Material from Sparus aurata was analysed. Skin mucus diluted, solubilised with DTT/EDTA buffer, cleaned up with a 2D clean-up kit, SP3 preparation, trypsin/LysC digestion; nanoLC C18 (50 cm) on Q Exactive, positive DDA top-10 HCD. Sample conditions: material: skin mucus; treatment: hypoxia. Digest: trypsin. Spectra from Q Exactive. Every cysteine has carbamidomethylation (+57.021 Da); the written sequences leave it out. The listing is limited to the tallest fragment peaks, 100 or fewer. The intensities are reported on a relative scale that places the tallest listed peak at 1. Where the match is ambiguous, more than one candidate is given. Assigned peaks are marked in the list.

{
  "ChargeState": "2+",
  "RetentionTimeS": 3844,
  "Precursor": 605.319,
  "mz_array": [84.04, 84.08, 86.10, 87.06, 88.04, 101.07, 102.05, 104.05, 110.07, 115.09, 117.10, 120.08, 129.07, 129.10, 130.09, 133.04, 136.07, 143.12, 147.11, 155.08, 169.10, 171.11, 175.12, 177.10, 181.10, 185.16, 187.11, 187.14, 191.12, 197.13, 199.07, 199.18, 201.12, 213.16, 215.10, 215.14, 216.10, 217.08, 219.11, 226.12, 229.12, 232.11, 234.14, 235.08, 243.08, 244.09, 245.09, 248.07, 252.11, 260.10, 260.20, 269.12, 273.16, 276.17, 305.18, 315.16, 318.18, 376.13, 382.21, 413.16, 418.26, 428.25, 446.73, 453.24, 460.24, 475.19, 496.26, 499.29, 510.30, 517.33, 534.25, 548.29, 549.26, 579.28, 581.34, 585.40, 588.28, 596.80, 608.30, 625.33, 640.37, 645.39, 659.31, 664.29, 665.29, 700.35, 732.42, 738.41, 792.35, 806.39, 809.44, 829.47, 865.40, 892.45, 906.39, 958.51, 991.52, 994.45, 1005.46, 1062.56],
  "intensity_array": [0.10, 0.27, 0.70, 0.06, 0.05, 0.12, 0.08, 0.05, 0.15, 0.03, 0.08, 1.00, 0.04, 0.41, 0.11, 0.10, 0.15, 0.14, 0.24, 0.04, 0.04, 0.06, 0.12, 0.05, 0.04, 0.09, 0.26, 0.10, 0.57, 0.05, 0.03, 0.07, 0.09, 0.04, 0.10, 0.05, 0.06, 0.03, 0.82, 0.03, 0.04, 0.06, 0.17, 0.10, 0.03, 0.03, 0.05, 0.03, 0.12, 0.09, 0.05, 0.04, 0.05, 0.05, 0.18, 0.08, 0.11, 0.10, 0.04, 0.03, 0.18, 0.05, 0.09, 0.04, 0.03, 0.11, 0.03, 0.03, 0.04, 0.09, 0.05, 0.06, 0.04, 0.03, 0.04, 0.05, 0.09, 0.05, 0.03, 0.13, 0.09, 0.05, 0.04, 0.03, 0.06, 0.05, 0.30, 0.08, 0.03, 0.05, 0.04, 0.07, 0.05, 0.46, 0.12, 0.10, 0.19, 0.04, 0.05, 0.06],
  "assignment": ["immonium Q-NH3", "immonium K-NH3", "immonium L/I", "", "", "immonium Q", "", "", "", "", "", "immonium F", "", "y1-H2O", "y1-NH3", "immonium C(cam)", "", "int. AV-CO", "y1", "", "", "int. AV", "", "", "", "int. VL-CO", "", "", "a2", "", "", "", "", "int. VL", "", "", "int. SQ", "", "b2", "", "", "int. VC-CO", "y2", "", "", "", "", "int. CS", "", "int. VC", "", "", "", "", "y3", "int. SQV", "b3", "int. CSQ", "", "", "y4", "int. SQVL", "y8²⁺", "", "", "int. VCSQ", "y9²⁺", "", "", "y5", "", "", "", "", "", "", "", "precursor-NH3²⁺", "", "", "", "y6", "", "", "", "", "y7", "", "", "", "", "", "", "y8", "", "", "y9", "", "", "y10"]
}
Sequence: FAVCSQVLASK
Posterior probability: 0.99
Alternatives: n/a
Mods: only the fixed ones
Share of listed intensity explained: 65%
Backbone bonds with an ion: 10 of 10
Likely also present: DVESLMSEGNK, 2+, precursor 604.78. Ions: b2 215.10, y5 534.25, y6 665.29, y8 865.40, y9 994.45